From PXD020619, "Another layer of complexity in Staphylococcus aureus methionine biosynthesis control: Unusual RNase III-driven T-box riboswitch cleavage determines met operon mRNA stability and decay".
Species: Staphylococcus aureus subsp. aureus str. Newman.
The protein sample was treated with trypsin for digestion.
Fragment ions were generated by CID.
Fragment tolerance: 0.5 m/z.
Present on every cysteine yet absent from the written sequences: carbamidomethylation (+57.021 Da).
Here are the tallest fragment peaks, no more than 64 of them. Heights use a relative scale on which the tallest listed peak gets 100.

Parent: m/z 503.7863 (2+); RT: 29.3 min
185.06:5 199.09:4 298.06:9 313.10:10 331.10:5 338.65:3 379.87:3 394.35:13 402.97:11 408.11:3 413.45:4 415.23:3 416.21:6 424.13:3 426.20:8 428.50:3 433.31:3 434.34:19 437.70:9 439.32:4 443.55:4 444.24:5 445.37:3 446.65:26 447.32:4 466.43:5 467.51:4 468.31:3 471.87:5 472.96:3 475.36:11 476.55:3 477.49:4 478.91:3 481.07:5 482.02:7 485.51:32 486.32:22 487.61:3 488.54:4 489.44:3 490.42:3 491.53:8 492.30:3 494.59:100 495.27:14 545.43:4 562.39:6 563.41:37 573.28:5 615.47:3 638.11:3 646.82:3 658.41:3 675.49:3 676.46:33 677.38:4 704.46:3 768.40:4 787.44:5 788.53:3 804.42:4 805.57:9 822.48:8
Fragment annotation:
298.06 → y2
313.10 → b4-H2O
331.10 → b4
394.35 → y6-H2O(2+)
426.20 → b5-H2O
434.34 → y3
444.24 → b5
446.65 → y7(2+)
475.36 → y8(2+)
494.59 → p-H2O(2+)
563.41 → y4
573.28 → b6
658.41 → y5-H2O
676.46 → y5
677.38 → y5 iso1
804.42 → b8-H2O
805.57 → y6
822.48 → b8
Proposed peptides:
#1 GGSEIEK[Label:13C(6)15N(2)]LR[Label:13C(6)15N(4)]	99%
Modified residues: a heavy SILAC label on K7 and a heavy SILAC label on R9 | Error: +0.7 ppm | Intensity explained: 56% | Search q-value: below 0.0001 | Protein match: Small ribosomal subunit protein uS3 (rpsC, A6QJ86) | Measured neutral mass: 1005.558 Da